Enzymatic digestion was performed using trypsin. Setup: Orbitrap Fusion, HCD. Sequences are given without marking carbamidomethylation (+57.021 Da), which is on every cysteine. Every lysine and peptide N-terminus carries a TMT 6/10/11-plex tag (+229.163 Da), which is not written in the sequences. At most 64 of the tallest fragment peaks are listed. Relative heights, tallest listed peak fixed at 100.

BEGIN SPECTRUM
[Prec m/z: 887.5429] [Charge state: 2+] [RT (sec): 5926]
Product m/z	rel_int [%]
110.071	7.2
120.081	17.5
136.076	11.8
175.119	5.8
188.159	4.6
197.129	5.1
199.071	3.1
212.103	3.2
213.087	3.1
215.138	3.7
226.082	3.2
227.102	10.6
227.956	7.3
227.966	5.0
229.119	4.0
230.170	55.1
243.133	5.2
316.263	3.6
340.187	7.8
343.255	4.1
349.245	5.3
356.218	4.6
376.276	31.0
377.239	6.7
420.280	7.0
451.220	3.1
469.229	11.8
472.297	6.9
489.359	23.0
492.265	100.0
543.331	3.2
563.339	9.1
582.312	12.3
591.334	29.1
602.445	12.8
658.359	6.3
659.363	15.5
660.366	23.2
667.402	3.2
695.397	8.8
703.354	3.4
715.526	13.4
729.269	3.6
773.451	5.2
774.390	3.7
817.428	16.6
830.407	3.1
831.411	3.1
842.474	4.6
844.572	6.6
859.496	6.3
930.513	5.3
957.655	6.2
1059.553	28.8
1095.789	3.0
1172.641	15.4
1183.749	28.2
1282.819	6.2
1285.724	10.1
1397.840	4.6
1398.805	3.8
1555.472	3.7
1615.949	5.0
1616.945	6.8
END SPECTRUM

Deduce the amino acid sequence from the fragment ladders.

At charge 2+, a precursor m/z of 887.5429 gives a neutral mass of 1773.071 Da.

y series, read from the C-terminus, starting from water plus a proton (19.018):
y1 376.276: +357.258 = K(+229.16)
y2 489.359: +113.083 = L/I
y3 602.445: +113.086 = L/I
y4 715.526: +113.081 = L/I
y5 844.572: +129.046 = E
y6 957.655: +113.083 = L/I
y8 1183.749: +226.094 = a mass that would fit E + P
y9 1282.819: +99.070 = V
y10 1397.840: +115.021 = D
Taking the last y ion from MH+ leaves 376.24 = F with the terminal +229.16

Reading from the N-terminal end, the b series starts at a proton (1.007):
b1 377.239: +376.232 = F with the terminal +229.16
b2 492.265: +115.026 = D
b3 591.334: +99.069 = V
b5 817.428: +226.094 = a mass that would fit E + P
b6 930.513: +113.085 = L/I
b7 1059.553: +129.040 = E
b8 1172.641: +113.088 = L/I
b9 1285.724: +113.083 = L/I
b10 1398.805: +113.081 = L/I
Difference between MH+ less water and the last b ion: 357.26 = K(+229.16)

The steps fix FDV(226.094 Da)LELLLK, where a mass stands for residues that they leave open. Each L may be isoleucine.

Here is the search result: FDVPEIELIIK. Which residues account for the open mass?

226.094 Da is PE, whose residues add up to 226.095.
Whole peptide: calculated 1773.069 Da, measured 1773.071.

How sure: almost certain
Peak labels:
492.265: b2
230.170: intact tag
376.276: y1
591.334: b3
1059.553: b7
1183.749: y8
489.359: y2
120.081: immonium F
817.428: b5
1172.641: b8
715.526: y4
602.445: y3
582.312: internal-PEIEL
469.229: internal-PEIE
227.102: internal-PE
1285.724: b9
563.339: a3
695.397: internal-PEIELI
340.187: internal-PEI
377.239: b1
844.572: y5
957.655: y6
1282.819: y9
349.245: a1
930.513: b6
243.133: internal-EI
197.129: internal-VP
1397.840: y10
356.218: internal-IEL
1398.805: b10
215.138: internal-EI-CO